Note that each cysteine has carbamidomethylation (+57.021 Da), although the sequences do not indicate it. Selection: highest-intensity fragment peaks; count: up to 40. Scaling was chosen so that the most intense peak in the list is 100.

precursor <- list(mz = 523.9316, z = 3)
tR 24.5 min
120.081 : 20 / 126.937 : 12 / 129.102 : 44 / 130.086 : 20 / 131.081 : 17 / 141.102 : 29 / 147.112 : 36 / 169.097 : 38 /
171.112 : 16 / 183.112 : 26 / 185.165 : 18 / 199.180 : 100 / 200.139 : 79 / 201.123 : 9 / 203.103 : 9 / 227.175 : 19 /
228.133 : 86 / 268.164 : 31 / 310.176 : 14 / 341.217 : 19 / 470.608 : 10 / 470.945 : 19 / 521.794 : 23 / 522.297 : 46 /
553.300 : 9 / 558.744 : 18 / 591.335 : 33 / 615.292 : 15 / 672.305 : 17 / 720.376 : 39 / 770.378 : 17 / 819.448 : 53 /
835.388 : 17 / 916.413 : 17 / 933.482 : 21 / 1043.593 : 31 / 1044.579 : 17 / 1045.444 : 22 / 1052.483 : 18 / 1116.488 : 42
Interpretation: LINLAEDDM(ox)TKYK
Chance of being right: 99%
Other possibilities: none found
PTMs: oxidation on M9 | Elemental formula: C68H112N16O24S | Mass error: -1.7 ppm | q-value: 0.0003 | Measured neutral mass: 1568.773 Da | Order taken from the database: D7-K11
Peaks accounted for: {"129.10": "y1-H2O", "130.09": "y1-NH3", "147.11": "y1", "199.18": "a2", "227.18": "b2", "310.18": "y2", "341.22": "b3", "522.30": "y4-NH3", "558.74": "y9(2+)", "615.29": "y10(2+)", "672.31": "y11(2+)", "916.41": "y7", "1045.44": "y8", "1052.48": "y9-CH4SO", "1116.49": "y9"}

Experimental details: Enzyme used for proteolysis: trypsin. The peptide ions were fragmented by HCD.